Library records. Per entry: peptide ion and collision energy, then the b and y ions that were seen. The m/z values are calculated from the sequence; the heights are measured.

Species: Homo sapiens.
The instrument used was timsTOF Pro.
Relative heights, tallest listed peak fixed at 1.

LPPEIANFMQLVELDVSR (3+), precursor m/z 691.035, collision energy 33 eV
<peaks>
589.33 | 1.00 <y5>
882.45 | 0.90 <y15(2+)>
817.44 | 0.89 <y7>
621.36 | 0.88 <b6>
718.37 | 0.85 <y6>
476.25 | 0.83 <y4>
1058.58 | 0.78 <y9>
930.53 | 0.70 <y8>
882.47 | 0.59 <b8>
735.40 | 0.49 <b7>
1141.57 | 0.29 <b10>
1013.51 | 0.25 <b9>
</peaks>

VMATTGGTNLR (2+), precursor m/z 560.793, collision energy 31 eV
<peaks>
890.47 | 1.00 <y9>
617.34 | 0.91 <y6>
819.43 | 0.58 <y8>
560.32 | 0.31 <y5>
718.38 | 0.26 <y7>
302.15 | 0.21 <b3>
1021.51 | 0.21 <y10>
402.25 | 0.17 <y3>
231.12 | 0.16 <b2>
288.20 | 0.14 <y2>
403.20 | 0.12 <b4>
561.27 | 0.09 <b6>
503.29 | 0.04 <y4>
</peaks>

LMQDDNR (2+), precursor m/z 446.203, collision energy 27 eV
<peaks>
647.27 | 1.00 <y5>
778.31 | 0.85 <y6>
289.16 | 0.55 <y2>
519.22 | 0.52 <y4>
404.19 | 0.38 <y3>
</peaks>

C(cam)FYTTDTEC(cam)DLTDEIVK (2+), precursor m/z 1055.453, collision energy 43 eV
<peaks>
572.22 | 1.00 <b4>
1322.61 | 0.99 <y11>
603.33 | 0.92 <y5>
471.17 | 0.81 <b3>
932.49 | 0.81 <y8>
488.31 | 0.70 <y4>
1221.57 | 0.70 <y10>
1437.64 | 0.61 <y12>
704.38 | 0.58 <y6>
817.47 | 0.57 <y7>
1092.52 | 0.51 <y9>
308.11 | 0.48 <b2>
788.29 | 0.40 <b6>
673.27 | 0.32 <b5>
</peaks>

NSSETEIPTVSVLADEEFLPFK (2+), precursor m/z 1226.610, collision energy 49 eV
<peaks>
418.16 | 1.00 <b4>
648.25 | 0.99 <b6>
391.23 | 0.90 <y3>
1208.62 | 0.88 <y10>
1394.72 | 0.84 <y12>
1024.50 | 0.78 <y8>
909.47 | 0.74 <y7>
1058.50 | 0.71 <b10>
780.43 | 0.61 <y6>
761.33 | 0.59 <b7>
1095.54 | 0.43 <y9>
1493.79 | 0.39 <y13>
1691.89 | 0.12 <y15>
</peaks>

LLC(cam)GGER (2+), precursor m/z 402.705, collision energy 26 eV
<peaks>
578.24 | 1.00 <y5>
691.32 | 0.48 <y6>
418.20 | 0.23 <y4>
227.18 | 0.20 <b2>
304.16 | 0.10 <y2>
</peaks>

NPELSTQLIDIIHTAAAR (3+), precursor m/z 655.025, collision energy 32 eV
<peaks>
626.34 | 1.00 <y6>
489.28 | 0.62 <y5>
852.51 | 0.61 <y8>
341.15 | 0.57 <b3>
212.10 | 0.51 <b2>
1111.56 | 0.48 <b10>
540.81 | 0.48 <y10(2+)>
541.26 | 0.45 <b5>
454.23 | 0.40 <b4>
925.01 | 0.40 <y17(2+)>
811.96 | 0.39 <y15(2+)>
711.91 | 0.38 <y13(2+)>
484.27 | 0.36 <y9(2+)>
755.42 | 0.36 <y14(2+)>
597.35 | 0.35 <y11(2+)>
661.38 | 0.35 <y12(2+)>
1080.62 | 0.28 <y10>
388.23 | 0.26 <y4>
739.42 | 0.23 <y7>
883.45 | 0.23 <b8>
996.54 | 0.23 <b9>
876.49 | 0.18 <y16(2+)>
967.53 | 0.12 <y9>
1193.70 | 0.04 <y11>
770.37 | 0.03 <b7>
1224.65 | 0.03 <b11>
</peaks>

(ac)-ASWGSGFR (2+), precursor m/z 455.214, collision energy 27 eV
<peaks>
379.21 | 1.00 <y3>
466.24 | 0.77 <y4>
387.17 | 0.63 <b3>
523.26 | 0.62 <y5>
709.34 | 0.50 <y6>
796.37 | 0.08 <y7>
</peaks>

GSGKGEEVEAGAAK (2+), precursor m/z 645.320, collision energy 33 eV
<peaks>
546.29 | 1.00 <y6>
346.21 | 0.99 <y4>
516.24 | 0.95 <b6>
645.28 | 0.82 <b7>
744.35 | 0.59 <b8>
1143.53 | 0.59 <b13>
774.40 | 0.57 <y8>
960.46 | 0.50 <y10>
387.20 | 0.49 <b5>
417.25 | 0.48 <y5>
645.36 | 0.42 <y7>
1088.56 | 0.41 <y11>
</peaks>

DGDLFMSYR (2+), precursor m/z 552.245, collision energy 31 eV
<peaks>
703.32 | 1.00 <y5>
288.08 | 0.64 <b3>
425.21 | 0.63 <y3>
401.17 | 0.60 <b4>
556.25 | 0.54 <y4>
931.43 | 0.27 <y7>
816.41 | 0.15 <y6>
</peaks>

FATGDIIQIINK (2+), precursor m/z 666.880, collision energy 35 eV
<peaks>
615.38 | 1.00 <y5>
374.24 | 0.87 <y3>
846.44 | 0.84 <b8>
487.32 | 0.74 <y4>
728.47 | 0.73 <y6>
492.21 | 0.55 <b5>
956.58 | 0.44 <y8>
1114.65 | 0.42 <y10>
1013.60 | 0.36 <y9>
718.38 | 0.22 <b7>
</peaks>

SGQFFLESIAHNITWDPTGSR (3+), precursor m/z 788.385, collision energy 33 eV
<peaks>
517.27 | 1.00 <y5>
898.95 | 0.87 <y16(2+)>
972.47 | 0.77 <b17(2+)>
919.43 | 0.54 <y8>
677.83 | 0.46 <y12(2+)>
818.38 | 0.44 <y7>
773.39 | 0.42 <b14(2+)>
1046.02 | 0.17 <y18(2+)>
</peaks>